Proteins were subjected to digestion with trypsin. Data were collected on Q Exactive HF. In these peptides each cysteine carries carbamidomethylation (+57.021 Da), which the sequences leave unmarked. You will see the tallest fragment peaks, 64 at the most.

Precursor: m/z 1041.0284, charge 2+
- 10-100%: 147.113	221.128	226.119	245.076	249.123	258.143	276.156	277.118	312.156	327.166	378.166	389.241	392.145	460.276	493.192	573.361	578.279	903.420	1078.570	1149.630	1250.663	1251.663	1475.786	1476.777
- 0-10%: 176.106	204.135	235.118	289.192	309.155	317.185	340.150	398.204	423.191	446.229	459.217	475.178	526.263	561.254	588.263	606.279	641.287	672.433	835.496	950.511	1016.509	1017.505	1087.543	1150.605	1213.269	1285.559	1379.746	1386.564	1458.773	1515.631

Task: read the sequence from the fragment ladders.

Precursor neutral mass is 2080.042 Da (m/z 1041.0284, charge state 2+).

Start at 19.018 (water plus a proton) and follow the y series from the C-terminus:
y1 147.113: +128.095 = K
y2 276.156: +129.043 = E
y3 389.241: +113.085 = L/I
y4 460.276: +71.035 = A
y5 573.361: +113.085 = L/I
y6 672.433: +99.072 = V
y7 835.496: +163.063 = Y
y8 950.511: +115.015 = D
y9 1078.570: +128.059 = Q
y11 1250.663: +172.093 = possibly A + T (order not shown)
y13 1475.786: +225.123 = possibly P + Q (order not shown)
How far from the last y ion to MH+? 605.26 = a gap that this step does not resolve

b ions read from the N-terminal end; the starting point is a proton (1.007):
b2 249.123: +248.116 = possibly F + T (order not shown)
b3 378.166: +129.043 = E
b4 493.192: +115.026 = D
b5 606.279: +113.087 = L/I

Result: {248.116}EDL{225.123}{172.093}QDYVLALEK, incomplete where a mass is shown. L = Leu or Ile.

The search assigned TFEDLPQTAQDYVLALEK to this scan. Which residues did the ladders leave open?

248.116 Da is TF, whose residues add up to 248.116.
225.123 Da is PQ, whose residues add up to 225.111.
172.093 Da is TA, whose residues add up to 172.085.
The whole peptide comes to 2080.036 Da, against 2080.042 measured.

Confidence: high, 99%
Peak labels:
  221.128 a2
  249.123 b2
  1475.786 y13
  493.192 b4
  226.119 internal-PQ
  1251.663 y11 isotope
  460.276 y4
  327.166 internal-PQT
  1078.570 y9
  378.166 b3
  578.279 a5
  1250.663 y11
  392.145 internal-FED
  573.361 y5
  147.113 y1
  389.241 y3
  245.076 internal-ED
  276.156 y2
  277.118 internal-FE
  258.143 y2-H2O
  1149.630 y10
  606.279 b5
  1458.773 y13-NH3
  588.263 b5-H2O
  950.511 y8
  309.155 internal-PQT-H2O
  526.263 internal-PQTAQ
  475.178 b4-H2O
  672.433 y6
  641.287 internal-PQTAQD
  398.204 internal-PQTA
  835.496 y7